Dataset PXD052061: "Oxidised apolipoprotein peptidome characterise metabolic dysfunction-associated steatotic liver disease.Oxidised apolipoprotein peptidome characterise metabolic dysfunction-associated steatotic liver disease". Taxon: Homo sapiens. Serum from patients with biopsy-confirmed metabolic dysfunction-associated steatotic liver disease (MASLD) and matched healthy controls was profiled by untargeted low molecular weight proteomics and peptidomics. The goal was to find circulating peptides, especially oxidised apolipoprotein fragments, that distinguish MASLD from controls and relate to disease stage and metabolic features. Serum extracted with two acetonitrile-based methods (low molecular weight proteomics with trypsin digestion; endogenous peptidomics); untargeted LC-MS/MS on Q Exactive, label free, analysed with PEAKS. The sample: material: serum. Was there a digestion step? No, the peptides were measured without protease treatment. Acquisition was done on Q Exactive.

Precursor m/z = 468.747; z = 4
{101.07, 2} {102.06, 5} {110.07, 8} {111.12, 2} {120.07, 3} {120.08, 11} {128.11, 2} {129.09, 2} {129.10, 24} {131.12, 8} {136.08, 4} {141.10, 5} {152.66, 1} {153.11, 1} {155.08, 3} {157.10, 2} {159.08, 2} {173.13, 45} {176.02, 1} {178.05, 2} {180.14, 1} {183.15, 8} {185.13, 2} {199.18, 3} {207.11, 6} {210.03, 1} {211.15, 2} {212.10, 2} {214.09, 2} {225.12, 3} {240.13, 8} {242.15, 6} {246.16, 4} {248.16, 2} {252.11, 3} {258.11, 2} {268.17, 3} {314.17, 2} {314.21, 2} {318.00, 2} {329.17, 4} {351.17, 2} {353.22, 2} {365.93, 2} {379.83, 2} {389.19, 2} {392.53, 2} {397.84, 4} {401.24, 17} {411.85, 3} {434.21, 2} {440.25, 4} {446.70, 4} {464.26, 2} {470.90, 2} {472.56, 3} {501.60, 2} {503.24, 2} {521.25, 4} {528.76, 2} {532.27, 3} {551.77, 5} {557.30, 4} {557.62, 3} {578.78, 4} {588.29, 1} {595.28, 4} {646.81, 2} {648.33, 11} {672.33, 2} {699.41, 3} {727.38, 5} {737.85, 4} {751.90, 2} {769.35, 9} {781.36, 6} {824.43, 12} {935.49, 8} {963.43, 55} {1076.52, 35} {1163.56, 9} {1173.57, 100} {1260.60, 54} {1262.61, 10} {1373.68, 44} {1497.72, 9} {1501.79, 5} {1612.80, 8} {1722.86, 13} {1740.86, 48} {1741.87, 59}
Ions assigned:
- 246.16: y2 +RA
- 648.33: y5 +MRD
- 389.19: y6(2+) +E
- 963.43: y8 +GE
- 1076.52: y9 +L
- 1173.57: y10 +P
- 1260.60: y11 +S
- 1373.68: y12 +L
- 1501.79: y13 +K
- 242.15: b2 +LQ
- 699.41: b6
- 578.78: y10-NH3(2+)
- 1740.86: y15-H2O
- 1741.87: y15-NH3
- 225.12: b2-NH3
- 183.15: int(PL-CO)
- 211.15: int(PL)
- 258.11: int(QE)
- 268.17: int(PLG)
- 101.07: imm. Q
- 102.06: imm. E
Possible sequences: {"LQEKLSPLGEEMRDRA": 0.99}
Modifications: none
Monoisotopic mass: 1870.9571 Da
Matched intensity: 57%
Cleavages seen: 10 of 15
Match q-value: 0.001
Source protein: Apolipoprotein A-I (APOA1, P02647)
Residues: 161-176
Protein's organism: Homo sapiens
Order not shown by the fragments: L1-Q2, G9-E10, M12-D14, R15-A16